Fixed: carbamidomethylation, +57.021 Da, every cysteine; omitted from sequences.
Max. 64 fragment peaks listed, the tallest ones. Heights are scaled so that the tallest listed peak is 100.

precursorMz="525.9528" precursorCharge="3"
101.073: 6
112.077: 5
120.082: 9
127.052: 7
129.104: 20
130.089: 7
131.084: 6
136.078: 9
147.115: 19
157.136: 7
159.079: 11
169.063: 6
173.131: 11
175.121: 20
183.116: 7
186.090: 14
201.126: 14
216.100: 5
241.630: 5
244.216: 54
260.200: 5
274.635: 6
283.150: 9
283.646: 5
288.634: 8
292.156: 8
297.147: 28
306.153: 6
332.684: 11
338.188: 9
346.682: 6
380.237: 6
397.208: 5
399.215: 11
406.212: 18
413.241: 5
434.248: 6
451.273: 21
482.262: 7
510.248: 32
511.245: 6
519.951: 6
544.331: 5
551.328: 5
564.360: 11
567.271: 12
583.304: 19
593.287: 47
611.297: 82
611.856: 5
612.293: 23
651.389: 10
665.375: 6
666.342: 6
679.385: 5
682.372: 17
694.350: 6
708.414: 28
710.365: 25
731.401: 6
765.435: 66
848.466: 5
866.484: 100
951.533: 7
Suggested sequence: RAD[Dehydrated]GQTVTGGSILYR, 0.80
Explained peaks: Imm-Q 101.073 | int TG-28 131.084 | Imm-Y 136.078 | int TG 159.079 | int AD[Dehydrated] 169.063 | int TV-28 173.131 | y1 175.121 | int TV-18 183.116 | int GQ 186.090 | int TV 201.126 | int TGG 216.100 | b6-18(2+) 297.147 | b6(2+) 306.153 | y2 338.188 | b7-18(2+) 346.682 | b8-18(2+) 397.208 | b8(2+) 406.212 | y3-17 434.248 | y3 451.273 | b5 510.248 | parent-18(3+) 519.951 | y4 564.360 | a6 583.304 | b6-18 593.287 | b6 611.297 | y5 651.389 | y13-17(2+) 666.342 | a7 682.372 | y6 708.414 | b7 710.365 | y7 765.435 | y8-18 848.466 | y8 866.484

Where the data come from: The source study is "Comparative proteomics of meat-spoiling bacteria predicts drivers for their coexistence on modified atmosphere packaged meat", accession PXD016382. Sample conditions: material: bacterial cells; medium: meat simulation medium; time: exponential growth phase. enzyme=trypsin. Spectra were recorded on Q Exactive HF-X using HCD fragmentation.